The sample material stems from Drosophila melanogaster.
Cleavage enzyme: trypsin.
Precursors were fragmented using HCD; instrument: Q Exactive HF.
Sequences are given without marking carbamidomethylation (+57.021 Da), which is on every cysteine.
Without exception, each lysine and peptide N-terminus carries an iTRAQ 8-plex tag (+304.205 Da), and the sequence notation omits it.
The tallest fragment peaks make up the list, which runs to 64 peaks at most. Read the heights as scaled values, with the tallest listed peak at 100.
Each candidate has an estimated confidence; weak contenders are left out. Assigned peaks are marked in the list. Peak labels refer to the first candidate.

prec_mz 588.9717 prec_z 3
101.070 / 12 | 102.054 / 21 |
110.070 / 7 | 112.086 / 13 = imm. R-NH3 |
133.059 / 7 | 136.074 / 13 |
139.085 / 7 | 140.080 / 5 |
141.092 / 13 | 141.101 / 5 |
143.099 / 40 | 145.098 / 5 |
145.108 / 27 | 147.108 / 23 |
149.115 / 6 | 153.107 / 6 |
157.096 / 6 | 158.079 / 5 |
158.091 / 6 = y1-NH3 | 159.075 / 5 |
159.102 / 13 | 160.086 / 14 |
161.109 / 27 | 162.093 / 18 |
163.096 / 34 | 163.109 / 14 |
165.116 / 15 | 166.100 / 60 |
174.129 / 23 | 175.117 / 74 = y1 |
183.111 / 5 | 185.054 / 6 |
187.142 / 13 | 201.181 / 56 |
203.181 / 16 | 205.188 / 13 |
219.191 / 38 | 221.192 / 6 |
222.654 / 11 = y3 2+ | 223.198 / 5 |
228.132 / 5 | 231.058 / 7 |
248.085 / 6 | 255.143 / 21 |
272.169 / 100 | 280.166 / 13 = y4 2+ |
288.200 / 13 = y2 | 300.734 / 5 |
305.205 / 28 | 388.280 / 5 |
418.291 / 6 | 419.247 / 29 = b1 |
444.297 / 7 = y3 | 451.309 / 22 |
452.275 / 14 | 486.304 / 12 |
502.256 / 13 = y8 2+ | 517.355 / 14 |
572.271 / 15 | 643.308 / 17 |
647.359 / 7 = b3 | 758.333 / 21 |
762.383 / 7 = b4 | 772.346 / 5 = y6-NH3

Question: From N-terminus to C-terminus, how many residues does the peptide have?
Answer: Residues: 12.

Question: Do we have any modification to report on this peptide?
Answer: No, there is none to report.

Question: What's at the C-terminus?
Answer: Arginine, written R.

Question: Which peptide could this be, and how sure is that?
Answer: NLDDTIDDDRLR
Certainty: 0.99
Not ruled out: n/a